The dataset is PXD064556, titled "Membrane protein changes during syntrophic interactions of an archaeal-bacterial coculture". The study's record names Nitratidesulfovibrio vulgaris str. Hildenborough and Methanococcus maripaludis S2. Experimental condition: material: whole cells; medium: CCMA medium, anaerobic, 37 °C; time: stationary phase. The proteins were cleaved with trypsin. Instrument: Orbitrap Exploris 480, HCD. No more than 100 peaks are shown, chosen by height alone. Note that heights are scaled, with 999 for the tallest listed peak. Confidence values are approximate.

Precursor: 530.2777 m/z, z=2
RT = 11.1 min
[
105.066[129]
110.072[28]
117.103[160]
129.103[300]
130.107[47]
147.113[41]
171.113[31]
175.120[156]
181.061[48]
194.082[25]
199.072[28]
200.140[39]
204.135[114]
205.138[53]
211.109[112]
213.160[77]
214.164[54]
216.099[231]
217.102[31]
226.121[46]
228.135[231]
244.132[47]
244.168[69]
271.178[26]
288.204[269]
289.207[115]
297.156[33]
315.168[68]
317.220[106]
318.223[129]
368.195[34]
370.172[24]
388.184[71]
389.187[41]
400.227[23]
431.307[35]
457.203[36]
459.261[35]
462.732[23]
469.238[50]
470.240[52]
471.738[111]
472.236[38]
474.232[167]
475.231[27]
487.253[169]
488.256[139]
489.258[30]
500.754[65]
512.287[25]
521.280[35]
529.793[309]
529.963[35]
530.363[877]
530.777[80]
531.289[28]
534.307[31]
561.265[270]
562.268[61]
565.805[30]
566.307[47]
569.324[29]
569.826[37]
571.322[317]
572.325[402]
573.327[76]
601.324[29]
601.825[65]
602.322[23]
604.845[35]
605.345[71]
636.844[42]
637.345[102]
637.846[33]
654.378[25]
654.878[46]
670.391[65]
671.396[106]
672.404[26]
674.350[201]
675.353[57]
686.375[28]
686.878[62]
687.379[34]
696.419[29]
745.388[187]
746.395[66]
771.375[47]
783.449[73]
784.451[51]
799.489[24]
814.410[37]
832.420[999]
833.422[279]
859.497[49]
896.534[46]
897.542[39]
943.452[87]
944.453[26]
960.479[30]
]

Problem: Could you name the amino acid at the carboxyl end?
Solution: Arginine [R].

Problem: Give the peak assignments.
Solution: 832.420 is y8, 833.422 is y8 13C, 561.265 is y5, 228.135 is b2, 674.350 is y6, 745.388 is y7, 474.232 is y4, 175.120 is y1, 211.109 is b2-17, 471.738 is y9-18^2, 943.452 is y9-17, 315.168 is b3, 746.395 is y7 13C, 562.268 is y5 13C, 675.353 is y6 13C, 200.140 is a2, 472.236 is y9-18^2 13C, 814.410 is y8-18, 457.203 is y4-17, 368.195 is b4-18, 297.156 is b3-18, 960.479 is y9, 475.231 is y4 13C, 944.453 is y9-17 13C

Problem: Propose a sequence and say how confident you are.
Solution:
1. VQSALSPSDR	firm
Further peaks fit a co-eluting peptide: SGDKVPADLR (2+), giving 288.204 is y2, 388.184 is b4, 487.253 is b5, 571.322 is y5, 670.391 is y6